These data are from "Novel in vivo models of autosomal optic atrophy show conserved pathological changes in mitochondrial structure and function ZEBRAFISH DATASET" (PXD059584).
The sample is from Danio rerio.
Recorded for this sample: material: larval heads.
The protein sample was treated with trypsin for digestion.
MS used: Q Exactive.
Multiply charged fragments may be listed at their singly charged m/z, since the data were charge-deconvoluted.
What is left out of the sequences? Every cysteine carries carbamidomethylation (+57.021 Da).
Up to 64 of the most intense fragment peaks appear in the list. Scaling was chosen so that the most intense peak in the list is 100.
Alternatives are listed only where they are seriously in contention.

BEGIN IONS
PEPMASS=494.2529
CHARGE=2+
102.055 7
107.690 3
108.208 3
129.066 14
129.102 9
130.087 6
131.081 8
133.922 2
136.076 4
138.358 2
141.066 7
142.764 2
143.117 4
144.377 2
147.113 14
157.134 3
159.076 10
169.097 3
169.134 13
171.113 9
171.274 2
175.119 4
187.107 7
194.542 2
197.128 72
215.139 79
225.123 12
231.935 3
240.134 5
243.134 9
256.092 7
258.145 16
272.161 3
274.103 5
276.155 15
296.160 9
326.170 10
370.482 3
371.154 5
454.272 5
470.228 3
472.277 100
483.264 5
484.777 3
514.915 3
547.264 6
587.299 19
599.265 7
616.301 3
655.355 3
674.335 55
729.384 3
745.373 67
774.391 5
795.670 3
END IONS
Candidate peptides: {"EIASDPVEK": "very high, 99%"}
Modifications: none | Formula: C42H70N10O17 | Precursor mass error: -0.8 ppm | Matched intensity: 82% | Cleavages seen: 6 of 8 | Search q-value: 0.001 | Protein match: Matrilin-4 isoform X1 (matn4, A0AC58JRA4) | Location: 861-869 | Observed mass: 986.491 Da | Order not shown by the fragments: E1-I2, P6-V7
Fragment ions:
| m/z | ion |
|---|---|
| 147.113 | y1 |
| 276.155 | y2 |
| 472.277 | y4 |
| 587.299 | y5 |
| 674.335 | y6 |
| 745.373 | y7 |
| 243.134 | b2 |
| 129.102 | y1-H2O |
| 130.087 | y1-NH3 |
| 258.145 | y2-H2O |
| 225.123 | b2-H2O |
| 296.160 | b3-H2O |
| 102.055 | a1 |
| 215.139 | a2 |
| 131.081 | internal AS-CO |
| 141.066 | internal AS-H2O |
| 159.076 | internal AS |
| 169.134 | internal PV-CO |
| 197.128 | internal PV |
| 256.092 | internal ASD-H2O |
| 272.161 | internal IAS |
| 274.103 | internal ASD |
| 326.170 | internal PVE |
| 371.154 | internal ASDP |